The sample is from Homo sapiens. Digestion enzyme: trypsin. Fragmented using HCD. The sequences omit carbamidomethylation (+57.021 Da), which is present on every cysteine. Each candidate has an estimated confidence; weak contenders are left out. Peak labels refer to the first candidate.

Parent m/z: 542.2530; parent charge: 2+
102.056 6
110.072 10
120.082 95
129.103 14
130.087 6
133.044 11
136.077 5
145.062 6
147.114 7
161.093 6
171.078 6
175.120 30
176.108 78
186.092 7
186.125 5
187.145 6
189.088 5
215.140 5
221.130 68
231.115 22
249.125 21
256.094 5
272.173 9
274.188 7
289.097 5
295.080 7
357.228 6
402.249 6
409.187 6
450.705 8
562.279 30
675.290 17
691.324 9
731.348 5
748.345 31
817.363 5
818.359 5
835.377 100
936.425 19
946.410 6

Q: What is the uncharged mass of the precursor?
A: Computed: 1082.491 Da. Method: (m/z − 1.00728) × 2.

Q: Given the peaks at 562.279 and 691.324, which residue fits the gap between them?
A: For a gap of 129.045, the match is glutamine (Q) with deamidation, with residue mass 129.043.

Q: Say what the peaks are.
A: 175.12 y1 +R, 274.19 y2 +V, 402.25 y3 +Q, 562.28 y4 +C, 691.32 y5 +Q[+0.9840], 748.35 y6 +G, 835.38 y7 +S, 936.43 y8 +T, 249.13 b2 +FT, 817.36 y7-H2O, 409.19 y7-H2O 2+, 231.12 b2-H2O, 221.13 a2, 145.06 int. SG, 161.09 int. TS-CO, 171.08 int. TS-H2O, 189.09 int. TS, 289.10 int. CQ, 120.08 immonium F, 133.04 immonium C(cam)

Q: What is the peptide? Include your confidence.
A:
#1 FTSGQ[+0.9840]CQVR - very strong, 99%

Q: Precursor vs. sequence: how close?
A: The error is +9.2 ppm, given a calculated m/z of 542.2480.

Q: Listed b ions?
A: b2.

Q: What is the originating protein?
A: 1-acyl-sn-glycerol-3-phosphate acyltransferase alpha (AGPAT1, Q99943), residues 224 to 232.

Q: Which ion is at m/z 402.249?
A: The peak at m/z 402.249 is y3: the last 3 residues (QVR), charge 1+.